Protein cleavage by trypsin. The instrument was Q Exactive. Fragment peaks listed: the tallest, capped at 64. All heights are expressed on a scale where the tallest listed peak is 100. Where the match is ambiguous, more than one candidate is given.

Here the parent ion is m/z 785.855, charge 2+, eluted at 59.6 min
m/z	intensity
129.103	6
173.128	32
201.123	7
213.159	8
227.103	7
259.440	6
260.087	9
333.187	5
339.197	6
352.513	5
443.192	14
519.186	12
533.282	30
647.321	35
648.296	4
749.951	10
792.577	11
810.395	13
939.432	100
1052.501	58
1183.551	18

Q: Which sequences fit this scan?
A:
1. SGDQMIEYNPNFR: 90%

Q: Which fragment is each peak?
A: 260.09 = b3; 519.19 = b5; 533.28 = y4; 647.32 = y5; 810.40 = y6; 939.43 = y7; 1052.50 = y8; 1183.55 = y9

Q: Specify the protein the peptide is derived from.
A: Dynein, axonemal, heavy chain 3, isoform D (Dnah3, Q9VZ77), residues 3407 to 3419.

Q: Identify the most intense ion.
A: The peak at m/z 939.432 belongs to y7, i.e. the last 7 residues (EYNPNFR), charge 1+.

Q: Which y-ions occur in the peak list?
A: y4, y5, y6, y7, y8 and y9.

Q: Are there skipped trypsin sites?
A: No site was missed.